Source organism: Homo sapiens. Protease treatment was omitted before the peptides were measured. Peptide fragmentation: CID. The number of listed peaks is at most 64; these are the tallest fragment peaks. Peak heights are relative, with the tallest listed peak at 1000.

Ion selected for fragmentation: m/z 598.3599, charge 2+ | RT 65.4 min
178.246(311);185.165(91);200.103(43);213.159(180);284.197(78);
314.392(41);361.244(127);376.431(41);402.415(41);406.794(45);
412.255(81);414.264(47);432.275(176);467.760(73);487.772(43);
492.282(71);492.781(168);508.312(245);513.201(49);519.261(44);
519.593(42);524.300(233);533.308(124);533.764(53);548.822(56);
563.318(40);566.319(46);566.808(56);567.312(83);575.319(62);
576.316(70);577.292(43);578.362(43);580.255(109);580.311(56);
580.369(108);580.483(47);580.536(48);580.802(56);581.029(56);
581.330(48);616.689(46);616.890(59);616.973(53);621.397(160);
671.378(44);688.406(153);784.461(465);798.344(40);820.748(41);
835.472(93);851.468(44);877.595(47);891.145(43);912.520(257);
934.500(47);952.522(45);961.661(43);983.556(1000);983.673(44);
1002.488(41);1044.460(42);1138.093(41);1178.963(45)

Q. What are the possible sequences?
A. VLAQYIFTLK
Estimated confidence: confident, 99%

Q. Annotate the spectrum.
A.
y3 +TLK: 361.24
y4 +F: 508.31
y5 +I: 621.40
y6 +Y: 784.46
y7 +Q: 912.52
y8 +A: 983.56
y8²⁺: 492.28
y9²⁺ +L: 548.82
b2 +VL: 213.16
b3 +A: 284.20
b4 +Q: 412.26
b5 +Y: 575.32
b6 +I: 688.41
b7 +F: 835.47
b6-NH3: 671.38
a2: 185.17
internal-AQ: 200.10

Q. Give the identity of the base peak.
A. The annotation at m/z 983.556 is y8, which stands for the last 8 residues (AQYIFTLK), charge 1+.

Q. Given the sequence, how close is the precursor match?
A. Calc. m/z 598.3579, error +3.3 ppm.

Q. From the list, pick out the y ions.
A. y3, y4, y5, y6, y7, y8 and y9.